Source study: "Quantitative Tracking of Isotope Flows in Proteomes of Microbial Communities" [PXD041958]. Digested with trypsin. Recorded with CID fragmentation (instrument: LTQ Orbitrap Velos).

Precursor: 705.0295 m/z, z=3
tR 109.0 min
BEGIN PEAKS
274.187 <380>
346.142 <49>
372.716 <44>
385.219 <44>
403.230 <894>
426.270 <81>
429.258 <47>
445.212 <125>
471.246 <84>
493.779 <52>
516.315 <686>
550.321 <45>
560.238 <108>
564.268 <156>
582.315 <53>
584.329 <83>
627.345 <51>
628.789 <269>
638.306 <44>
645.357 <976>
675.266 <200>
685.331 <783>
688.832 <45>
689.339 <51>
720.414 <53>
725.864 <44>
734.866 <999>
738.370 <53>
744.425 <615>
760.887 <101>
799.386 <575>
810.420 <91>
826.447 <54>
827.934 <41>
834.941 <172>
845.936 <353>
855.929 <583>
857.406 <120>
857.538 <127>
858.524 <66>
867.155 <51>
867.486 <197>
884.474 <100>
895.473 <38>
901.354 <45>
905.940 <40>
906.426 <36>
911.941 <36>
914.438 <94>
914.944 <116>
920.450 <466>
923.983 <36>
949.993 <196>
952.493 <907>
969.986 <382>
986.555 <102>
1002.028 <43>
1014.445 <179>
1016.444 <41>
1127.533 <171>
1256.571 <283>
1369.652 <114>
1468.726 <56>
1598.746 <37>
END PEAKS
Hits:
- VDMVDDPELLELVELEVR [0.99]
Chemical formula: C92H153N21O33S
Calculated monoisotopic mass: 2112.0660 Da
Error: +0.3 ppm
Share of listed intensity explained: 45%
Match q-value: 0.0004
Precursor neutral mass: 2112.067 Da
What each peak is:
BEGIN PEAKS
274.187 <380> y2
346.142 <49> b3
372.716 <44> y6^2
385.219 <44> y3-18
403.230 <894> y3
426.270 <81> n/a
429.258 <47> y7^2
445.212 <125> b4
471.246 <84> int(ELVE)
493.779 <52> y8^2
516.315 <686> y4
550.321 <45> y9^2
560.238 <108> b5
564.268 <156> n/a
582.315 <53> int(PELLE)
584.329 <83> n/a
627.345 <51> y5-18
628.789 <269> n/a
638.306 <44> n/a
645.357 <976> y5
675.266 <200> b6
685.331 <783> n/a
688.832 <45> n/a
689.339 <51> n/a
720.414 <53> n/a
725.864 <44> n/a
734.866 <999> n/a
738.370 <53> n/a
744.425 <615> y6
760.887 <101> n/a
799.386 <575> n/a
810.420 <91> n/a
826.447 <54> n/a
827.934 <41> n/a
834.941 <172> y14^2
845.936 <353> n/a
855.929 <583> n/a
857.406 <120> n/a
857.538 <127> n/a
858.524 <66> n/a
867.155 <51> n/a
867.486 <197> n/a
884.474 <100> y15^2
895.473 <38> n/a
901.354 <45> b8
905.940 <40> n/a
906.426 <36> n/a
911.941 <36> n/a
914.438 <94> n/a
914.944 <116> n/a
920.450 <466> n/a
923.983 <36> n/a
949.993 <196> y16^2
952.493 <907> n/a
969.986 <382> n/a
986.555 <102> y8
1002.028 <43> n/a
1014.445 <179> b9
1016.444 <41> n/a
1127.533 <171> b10
1256.571 <283> b11
1369.652 <114> b12
1468.726 <56> b13
1598.746 <37> n/a
END PEAKS